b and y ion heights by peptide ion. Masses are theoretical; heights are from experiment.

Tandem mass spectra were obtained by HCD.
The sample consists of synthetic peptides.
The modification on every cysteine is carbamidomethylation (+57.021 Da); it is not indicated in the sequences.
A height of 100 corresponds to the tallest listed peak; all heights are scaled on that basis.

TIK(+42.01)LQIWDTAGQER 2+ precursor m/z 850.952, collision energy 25
175.12:4 [y1]
215.14:5 [b2]
304.16:7 [y2]
385.24:66 [b3]
432.22:3 [y3]
489.24:20 [y4]
498.33:27 [b4]
560.28:10 [y5]
602.29:2 [y10^2+]
626.39:18 [b5]
658.83:1 [y11^2+]
661.33:20 [y6]
739.47:24 [b6]
743.89:43 [y12^2+]
776.35:38 [y7]
800.43:1 [y13^2+]
925.55:5 [b7]
962.43:100 [y8]
1040.58:3 [b8]
1075.52:53 [y9]
1141.63:3 [b9]
1203.58:60 [y10]
1212.66:2 [b10]
1316.66:49 [y11]
1486.76:12 [y12]

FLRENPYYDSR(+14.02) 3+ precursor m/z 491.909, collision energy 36
189.13:9 [y1]
261.16:2 [b2]
276.17:100 [y2]
330.68:6 [b5^2+]
379.20:6 [b6^2+]
391.19:20 [y3]
407.69:2 [y6^2+]
417.26:4 [b3]
546.30:8 [b4]
554.26:55 [y4]
607.28:4 [y9^2+]
660.35:100 [b5]
663.83:2 [y10^2+]
717.32:16 [y5]
814.37:4 [y6]
920.46:3 [b7]

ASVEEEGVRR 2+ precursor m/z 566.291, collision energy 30
159.08:19 [b2]
175.12:100 [y1]
258.14:7 [b3]
308.68:44 [y5^2+]
331.22:6 [y2]
373.20:81 [y6^2+]
387.19:24 [b4]
437.72:24 [y7^2+]
487.26:37 [y8^2+]
487.31:35 [y4]
516.23:9 [b5]
530.77:41 [y9^2+]
616.35:20 [y5]
645.27:6 [b6]
702.29:6 [b7]
745.40:17 [y6]
874.44:24 [y7]
957.46:67 [b9]
973.51:4 [y8]

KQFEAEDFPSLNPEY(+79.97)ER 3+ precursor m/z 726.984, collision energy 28
175.12:6 [y1]
387.15:50 [y5^2+]
404.23:2 [b3]
444.17:5 [y6^2+]
533.27:2 [b4]
547.19:6 [y3]
592.75:24 [y9^2+]
604.31:5 [b5]
666.29:2 [y10^2+]
676.23:7 [y4]
733.35:5 [b6]
773.29:100 [y5]
848.38:28 [b7]
887.33:36 [y6]
995.45:47 [b8]
1000.41:8 [y7]
1087.45:11 [y8]
1179.53:12 [b10]
1184.50:9 [y9]
1292.62:8 [b11]
1406.66:3 [b12]

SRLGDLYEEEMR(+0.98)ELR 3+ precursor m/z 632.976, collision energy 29
175.12:30 [y1]
288.20:28 [y2]
353.19:6 [y5^2+]
403.21:5 [b7^2+]
417.25:45 [y3]
467.74:22 [b8^2+]
529.27:49 [b5]
532.26:6 [b9^2+]
574.33:33 [y4]
596.78:8 [b10^2+]
642.36:98 [b6]
705.37:36 [y5]
805.42:100 [b7]
834.41:30 [y6]
934.46:71 [b8]
963.46:31 [y7]
1063.51:53 [b9]
1092.50:5 [y8]
1192.55:35 [b10]
1323.59:7 [b11]

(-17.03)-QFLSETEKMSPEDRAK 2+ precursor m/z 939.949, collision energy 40
147.11:9 [y1]
218.15:7 [y2]
259.11:11 [b2]
372.19:53 [b3]
374.25:86 [y3]
459.22:37 [b4]
489.28:47 [y4]
531.27:3 [y9^2+]
588.27:7 [b5]
618.32:5 [y5]
689.31:9 [b6]
715.37:69 [y6]
754.36:3 [y13^2+]
802.41:83 [y7]
933.45:100 [y8]
1061.54:47 [y9]
1077.49:5 [b9]
1164.52:5 [b10]
1190.58:23 [y10]
1291.63:25 [y11]
1420.67:8 [y12]
1507.71:10 [y13]

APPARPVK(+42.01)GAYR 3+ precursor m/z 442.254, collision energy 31
169.10:5 [b2]
175.12:2 [y1]
466.24:1 [y4]
494.79:1 [y8^2+]
530.31:5 [y9^2+]
578.83:100 [y10^2+]
627.36:4 [y11^2+]
832.47:5 [y7]

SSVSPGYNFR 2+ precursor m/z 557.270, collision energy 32
175.07:13 [b2]
175.12:3 [y1]
274.14:13 [b3]
322.19:2 [y2]
361.17:11 [b4]
377.19:56 [y6^2+]
420.70:11 [y7^2+]
436.23:4 [y3]
599.29:5 [y4]
656.32:18 [y5]
753.37:100 [y6]
840.40:56 [y7]
939.47:8 [y8]

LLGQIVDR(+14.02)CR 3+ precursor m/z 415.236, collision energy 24
227.18:5 [b2]
253.14:3 [y3^2+]
416.73:2 [y6^2+]
480.76:2 [y7^2+]
509.27:100 [y8^2+]
565.81:36 [y9^2+]